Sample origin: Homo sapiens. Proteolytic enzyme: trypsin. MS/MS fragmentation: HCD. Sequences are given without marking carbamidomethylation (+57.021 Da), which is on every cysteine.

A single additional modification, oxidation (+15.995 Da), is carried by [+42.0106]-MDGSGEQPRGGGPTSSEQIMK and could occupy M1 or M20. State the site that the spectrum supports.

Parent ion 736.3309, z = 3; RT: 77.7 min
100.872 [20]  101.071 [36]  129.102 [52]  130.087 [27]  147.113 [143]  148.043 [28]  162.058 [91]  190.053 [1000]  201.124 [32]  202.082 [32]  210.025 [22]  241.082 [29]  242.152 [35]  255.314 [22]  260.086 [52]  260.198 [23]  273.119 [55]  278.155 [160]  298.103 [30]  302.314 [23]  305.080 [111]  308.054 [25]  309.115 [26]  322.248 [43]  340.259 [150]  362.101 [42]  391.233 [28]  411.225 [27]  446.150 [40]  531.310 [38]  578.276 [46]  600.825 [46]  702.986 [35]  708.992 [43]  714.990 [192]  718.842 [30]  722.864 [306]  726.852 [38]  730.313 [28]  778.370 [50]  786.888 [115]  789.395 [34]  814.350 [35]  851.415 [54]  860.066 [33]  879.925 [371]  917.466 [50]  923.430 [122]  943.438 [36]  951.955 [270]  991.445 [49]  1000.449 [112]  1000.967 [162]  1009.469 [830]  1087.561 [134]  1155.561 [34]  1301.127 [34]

b1 at 190.053, y17²⁺ at 879.925 and y20²⁺ at 1009.469: consistent with M1, not with M20. The residue carrying it is M1: [+42.0106]-M[+15.9949]DGSGEQPRGGGPTSSEQIMK.

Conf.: 99%
Fragment matches: {"b1": 190.053, "y20²⁺": 1009.469, "y17²⁺": 879.925, "y14²⁺": 722.864, "y19²⁺": 951.955, "precursor-CH4SO³⁺": 714.990, "y2": 278.155, "y1": 147.113, "y15²⁺": 786.888, "b2": 305.080, "a1": 162.058, "y16²⁺": 851.415, "y1-H2O": 129.102, "int. DGS": 260.086, "b3": 362.101, "y19-NH3²⁺": 943.438, "imm. Q": 101.071, "int. QI": 242.152, "int. GSG": 202.082, "b3-CH4SO": 298.103, "b2-CH4SO": 241.082, "y3": 391.233, "y1-NH3": 130.087}